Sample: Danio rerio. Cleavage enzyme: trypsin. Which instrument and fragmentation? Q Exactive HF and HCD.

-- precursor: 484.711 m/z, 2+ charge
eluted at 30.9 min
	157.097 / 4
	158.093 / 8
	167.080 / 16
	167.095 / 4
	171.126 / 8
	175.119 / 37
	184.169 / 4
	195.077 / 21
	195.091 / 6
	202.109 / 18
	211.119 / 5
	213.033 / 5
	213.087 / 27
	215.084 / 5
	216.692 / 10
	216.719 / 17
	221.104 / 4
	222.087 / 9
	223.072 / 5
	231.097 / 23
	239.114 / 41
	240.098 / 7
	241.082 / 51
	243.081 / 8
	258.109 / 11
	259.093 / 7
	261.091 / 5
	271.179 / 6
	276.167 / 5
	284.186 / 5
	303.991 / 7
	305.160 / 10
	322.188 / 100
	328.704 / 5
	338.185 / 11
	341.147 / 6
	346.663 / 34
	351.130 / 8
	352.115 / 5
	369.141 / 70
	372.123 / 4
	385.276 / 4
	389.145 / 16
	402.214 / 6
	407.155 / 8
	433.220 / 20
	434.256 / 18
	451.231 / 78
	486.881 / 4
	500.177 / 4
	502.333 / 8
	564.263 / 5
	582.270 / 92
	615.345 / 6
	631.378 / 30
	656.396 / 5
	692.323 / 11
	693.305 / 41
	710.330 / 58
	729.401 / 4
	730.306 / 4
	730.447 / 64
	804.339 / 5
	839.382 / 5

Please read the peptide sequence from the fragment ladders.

The precursor's neutral mass is 967.407 Da, given m/z 484.711 and charge 2+.

The y ladder begins at 19.018 (water plus a proton) and is read from the C-terminus:
y1 175.119: +156.101 = R
y2 322.188: +147.069 = F
y3 451.231: +129.043 = E
y4 582.270: +131.039 = M
y5 710.330: +128.060 = Q
Delta mass, final y ion to intact peptide (MH+): 258.08 = perhaps E + E

Sequence with mass gaps: [gap 258.08]QMEFR.

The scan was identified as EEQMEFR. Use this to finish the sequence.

Gap 258.08 -> EE (258.085)
The whole peptide comes to 967.407 Da, against 967.407 measured.

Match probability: 0.99
Assignments: y1 175.119 | y2 322.188 | y3 451.231 | y4 582.270 | y5 710.330 | b2 259.093 | y1-NH3 158.093 | y2-NH3 305.160 | y3-H2O 433.220 | y4-H2O 564.263 | y5-H2O 692.323 | y5-NH3 693.305 | y5-H2O^2+ 346.663 | b2-H2O 241.082 | b3-H2O 369.141 | b4-H2O 500.177 | a2 231.097 | internal-EQ-H2O 240.098 | internal-ME-H2O 243.081 | internal-EQ 258.109 | internal-ME 261.091
Likely co-fragmented peptide: THVELITR (2+), giving b2 239.114 | y2 276.167 | b3 338.185 | y4 502.333 | y5 631.378 | y6 730.447